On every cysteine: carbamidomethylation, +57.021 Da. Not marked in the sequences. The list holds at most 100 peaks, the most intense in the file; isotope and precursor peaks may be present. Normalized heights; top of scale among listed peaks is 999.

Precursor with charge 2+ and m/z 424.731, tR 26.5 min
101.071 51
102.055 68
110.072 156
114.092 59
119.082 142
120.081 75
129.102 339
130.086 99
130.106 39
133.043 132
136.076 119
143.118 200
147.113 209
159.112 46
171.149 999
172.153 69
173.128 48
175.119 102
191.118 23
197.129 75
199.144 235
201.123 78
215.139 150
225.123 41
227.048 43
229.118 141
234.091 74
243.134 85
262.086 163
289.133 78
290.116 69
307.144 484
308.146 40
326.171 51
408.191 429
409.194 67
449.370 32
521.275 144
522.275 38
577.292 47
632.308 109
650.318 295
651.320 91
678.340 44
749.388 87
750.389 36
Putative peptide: VVEITCK (near certain)
Modifications: only the fixed ones
Chemical formula: C36H65N9O12S
Matched intensity: 80%
Bond coverage: 6 of 6
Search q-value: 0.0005
Protein's organism: Equus caballus
Measured neutral mass: 847.447 Da
Termini: one end was not made by the enzyme
What each peak is: imm E 102.055 | y1-18 129.102 | y1-17 130.086 | y1-18 isotope 130.106 | imm C(cam) 133.043 | y1 147.113 | a2 171.149 | a2 isotope 172.153 | IT-18 internal 197.129 | b2 199.144 | VE-28 internal 201.123 | IT internal 215.139 | EI-18 internal 225.123 | VE internal 229.118 | TC-28 internal 234.091 | EI internal 243.134 | TC internal 262.086 | y2-18 289.133 | y2-17 290.116 | y2 307.144 | y2 isotope 308.146 | y3 408.191 | y3 isotope 409.194 | y4 521.275 | y4 isotope 522.275 | y5-18 632.308 | y5 650.318 | y5 isotope 651.320 | y6 749.388 | y6 isotope 750.389

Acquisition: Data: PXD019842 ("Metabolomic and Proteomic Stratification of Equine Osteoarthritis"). organism=Equus caballus. Proteins were cut into peptides with trypsin. Instrument: Q Exactive.